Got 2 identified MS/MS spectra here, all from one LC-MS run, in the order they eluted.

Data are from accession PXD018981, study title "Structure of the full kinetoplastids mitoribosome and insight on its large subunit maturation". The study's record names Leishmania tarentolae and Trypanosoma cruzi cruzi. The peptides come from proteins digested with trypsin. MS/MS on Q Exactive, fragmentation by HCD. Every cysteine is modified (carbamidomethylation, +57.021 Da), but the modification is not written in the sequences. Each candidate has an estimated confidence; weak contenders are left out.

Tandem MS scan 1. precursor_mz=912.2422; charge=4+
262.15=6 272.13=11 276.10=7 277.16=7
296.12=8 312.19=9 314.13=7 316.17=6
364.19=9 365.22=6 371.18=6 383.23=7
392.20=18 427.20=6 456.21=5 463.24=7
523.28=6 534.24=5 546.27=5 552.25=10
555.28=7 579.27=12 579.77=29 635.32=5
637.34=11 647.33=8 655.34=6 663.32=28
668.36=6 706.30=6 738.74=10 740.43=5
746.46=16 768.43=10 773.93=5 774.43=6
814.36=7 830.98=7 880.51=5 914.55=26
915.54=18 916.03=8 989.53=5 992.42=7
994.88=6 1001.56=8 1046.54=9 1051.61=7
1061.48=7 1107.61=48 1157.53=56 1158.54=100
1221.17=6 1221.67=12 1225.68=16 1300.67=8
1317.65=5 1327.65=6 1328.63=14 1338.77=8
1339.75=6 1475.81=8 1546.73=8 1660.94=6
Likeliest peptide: AEAPFFPLTASAGGLPDTAAVLAHLSSHPAPYVVLR isolated at M+2
Certainty: 0.90
Close rivals: -
Intensity explained: 43%
From protein: Uncharacterized protein (LtaPh_2710600, A0A640KKI3)
Residues: 684-719
Precursor neutral mass: 3644.940 Da (M+2 peak)
Matched peaks: {"b3": 272.13, "PDT-H2O internal": 296.12, "PLT internal": 312.19, "PDT internal": 314.13, "APF internal": 316.17, "y6-NH3^2": 365.22, "PLTA internal": 383.23, "PFF internal": 392.20, "PDTAA internal": 456.21, "APFF internal": 463.24, "PDTAAV internal": 555.28, "a6": 635.32, "b6": 663.32, "y21^3": 738.74, "y6": 746.46, "y14^2": 773.93, "y14^2 iso1": 774.43, "y8": 914.55, "y17^2": 915.54, "y19^2": 1001.56, "y9": 1051.61, "y21^2": 1107.61, "y24^2": 1221.17, "y24^2 iso1": 1221.67, "y11": 1225.68, "b14": 1317.65, "y12": 1338.77, "y13": 1475.81}

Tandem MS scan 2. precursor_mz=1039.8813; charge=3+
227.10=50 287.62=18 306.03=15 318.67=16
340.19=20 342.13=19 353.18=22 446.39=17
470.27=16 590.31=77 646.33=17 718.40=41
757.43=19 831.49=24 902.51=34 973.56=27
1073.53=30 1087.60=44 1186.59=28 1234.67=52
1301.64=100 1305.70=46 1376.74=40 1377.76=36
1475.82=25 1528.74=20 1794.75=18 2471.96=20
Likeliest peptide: ARLESLSSGGDIDPELVAAFNAALKGPFGGR isolated at M+2
Certainty: 0.99
Close rivals: -
Intensity explained: 78%
From protein: Uncharacterized protein (LtaPh_3300100, A0A640KW45)
Residues: 284-314
Precursor neutral mass: 3116.622 Da (M+2 peak)
Matched peaks: {"PE internal": 227.10, "PEL internal": 340.19, "DPE internal": 342.13, "b4": 470.27, "y6": 590.31, "y7": 718.40, "b7": 757.43, "y8": 831.49, "y9": 902.51, "y10": 973.56, "b11": 1073.53, "y11": 1087.60, "b12": 1186.59, "y12": 1234.67, "b13": 1301.64, "y13": 1305.70, "y14": 1376.74, "y15": 1475.82}